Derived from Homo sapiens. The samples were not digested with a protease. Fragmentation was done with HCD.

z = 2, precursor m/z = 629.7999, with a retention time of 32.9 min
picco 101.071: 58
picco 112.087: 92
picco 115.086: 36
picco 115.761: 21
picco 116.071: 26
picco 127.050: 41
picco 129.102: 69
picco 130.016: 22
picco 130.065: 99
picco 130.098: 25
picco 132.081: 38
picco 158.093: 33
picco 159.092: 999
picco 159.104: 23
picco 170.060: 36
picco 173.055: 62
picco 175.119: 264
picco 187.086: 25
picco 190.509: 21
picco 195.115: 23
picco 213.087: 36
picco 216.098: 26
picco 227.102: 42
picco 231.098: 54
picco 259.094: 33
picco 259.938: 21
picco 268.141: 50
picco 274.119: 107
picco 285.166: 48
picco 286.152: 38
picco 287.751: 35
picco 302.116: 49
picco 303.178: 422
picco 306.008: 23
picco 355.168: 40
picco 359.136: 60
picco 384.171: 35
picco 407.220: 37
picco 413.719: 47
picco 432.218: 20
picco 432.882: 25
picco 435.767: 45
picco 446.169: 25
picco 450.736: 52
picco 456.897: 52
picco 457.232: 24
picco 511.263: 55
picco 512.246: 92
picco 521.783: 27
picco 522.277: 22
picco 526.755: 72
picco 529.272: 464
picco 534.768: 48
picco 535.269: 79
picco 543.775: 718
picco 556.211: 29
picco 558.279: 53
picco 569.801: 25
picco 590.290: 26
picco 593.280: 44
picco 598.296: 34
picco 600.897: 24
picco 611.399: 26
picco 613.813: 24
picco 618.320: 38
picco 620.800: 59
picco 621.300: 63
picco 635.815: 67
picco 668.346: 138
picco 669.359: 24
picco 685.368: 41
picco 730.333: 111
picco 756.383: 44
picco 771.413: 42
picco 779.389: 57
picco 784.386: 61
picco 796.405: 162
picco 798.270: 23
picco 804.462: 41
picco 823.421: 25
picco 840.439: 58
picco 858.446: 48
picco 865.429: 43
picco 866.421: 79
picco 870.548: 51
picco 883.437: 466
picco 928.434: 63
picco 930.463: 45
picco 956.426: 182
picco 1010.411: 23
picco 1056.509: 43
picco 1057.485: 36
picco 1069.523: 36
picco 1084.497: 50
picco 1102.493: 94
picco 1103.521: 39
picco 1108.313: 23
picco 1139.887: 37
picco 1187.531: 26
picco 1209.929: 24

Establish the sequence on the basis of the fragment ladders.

The uncharged mass of the precursor at m/z 629.7999 (2+) is 1257.585 Da.

y series, read from the C-terminus, beginning at water plus a proton (19.018):
y1 175.119: +156.101 = R
y2 303.178: +128.059 = Q
y3 432.218: +129.040 = E
y4 529.272: +97.054 = P
y5 685.368: +156.096 = R
Subtract the last y ion from the whole peptide (MH+): 573.22 = a gap, not read here

b-ion ladder, read starting at the N-terminus, from a single proton (1.007):
b2 173.055: +172.048 = a gap consistent with D + G
b3 359.136: +186.081 = W
b4 446.169: +87.033 = S
b6 730.333: +284.164 = a gap consistent with Q + R
b8 956.426: +226.093 = a gap consistent with E + P
b9 1084.497: +128.071 = Q
Subtract the last b ion from the whole peptide (MH+, less water): 156.08 = R

Between the cleavages of b 446.169 and y 685.368, by the precursor mass: 128.06 = Q

The steps fix {172.048}WSQRPEQR, where a mass stands for residues that they leave open.

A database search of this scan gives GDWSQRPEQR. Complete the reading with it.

Gap 172.048 -> GD (172.048)
Whole peptide: calculated 1257.585 Da, measured 1257.585.

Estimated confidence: 0.99
Peak assignments:
- 159.092: immonium W
- 543.775: y8 2+
- 883.437: y7-NH3
- 529.272: y4
- 303.178: y2
- 175.119: y1
- 956.426: b8
- 796.405: y6-NH3
- 668.346: y5-NH3
- 730.333: b6
- 274.119: internal WS
- 512.246: y4-NH3
- 112.087: immonium R-NH3
- 535.269: y8-NH3 2+
- 621.300: parent-H2O 2+ iso1
- 173.055: b2
- 359.136: b3
- 620.800: parent-H2O 2+
- 101.071: immonium Q
- 511.263: y4-H2O
- 558.279: internal WSQR
- 450.736: y7 2+
- 1084.497: b9
- 302.116: internal DW
- 534.768: y8-H2O 2+
- 285.166: y2-H2O
- 227.102: internal PE
- 685.368: y5
- 286.152: y2-NH3
- 407.220: y6 2+
- 1069.523: y8-NH3
- 158.093: y1-NH3
- 556.211: b5-H2O
- 216.098: internal SQ
- 446.169: b4
- 432.218: y3